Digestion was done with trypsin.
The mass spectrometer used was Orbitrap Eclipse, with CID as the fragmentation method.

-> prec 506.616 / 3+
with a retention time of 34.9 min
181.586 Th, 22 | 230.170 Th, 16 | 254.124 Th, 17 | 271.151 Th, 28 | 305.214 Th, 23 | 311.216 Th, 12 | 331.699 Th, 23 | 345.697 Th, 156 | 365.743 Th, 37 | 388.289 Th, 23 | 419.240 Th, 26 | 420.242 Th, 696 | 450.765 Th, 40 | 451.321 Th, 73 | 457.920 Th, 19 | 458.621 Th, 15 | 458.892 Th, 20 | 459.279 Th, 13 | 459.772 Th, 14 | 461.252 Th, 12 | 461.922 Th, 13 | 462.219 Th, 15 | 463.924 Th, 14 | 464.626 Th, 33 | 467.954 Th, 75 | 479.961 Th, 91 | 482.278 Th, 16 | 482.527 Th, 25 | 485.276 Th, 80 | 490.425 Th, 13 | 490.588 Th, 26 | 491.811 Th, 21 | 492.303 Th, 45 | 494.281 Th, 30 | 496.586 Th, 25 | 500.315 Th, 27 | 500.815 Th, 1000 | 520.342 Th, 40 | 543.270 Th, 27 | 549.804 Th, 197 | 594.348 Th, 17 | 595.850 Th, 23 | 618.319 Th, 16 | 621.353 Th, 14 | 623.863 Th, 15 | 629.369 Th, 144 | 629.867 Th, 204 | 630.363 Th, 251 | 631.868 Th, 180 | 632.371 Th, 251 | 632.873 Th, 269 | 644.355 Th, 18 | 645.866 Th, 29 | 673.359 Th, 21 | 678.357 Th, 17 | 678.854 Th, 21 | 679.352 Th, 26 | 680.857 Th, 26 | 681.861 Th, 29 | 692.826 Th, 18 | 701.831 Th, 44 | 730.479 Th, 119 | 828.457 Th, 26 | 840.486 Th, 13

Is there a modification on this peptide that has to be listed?
Yes, the peptide bears a TMTpro tag on the N-terminus, phosphorylation on S6 and a TMTpro tag on K7.

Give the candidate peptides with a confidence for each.
[+304.2071]-DNRPLS[+79.9663]K[+304.2071] [95%]

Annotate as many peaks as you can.
500.815  y6-H3PO4²⁺
420.242  b1
549.804  y6²⁺
345.697  b3²⁺
730.479  y4-H3PO4
485.276  b6-H3PO4²⁺
451.321  y1
520.342  y2-H3PO4
450.765  b5²⁺
365.743  y4-H3PO4²⁺
271.151  NR internal
828.457  y4
305.214  cleaved tag
673.359  b3-NH3
618.319  y2

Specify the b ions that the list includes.
b1, b3 and b5.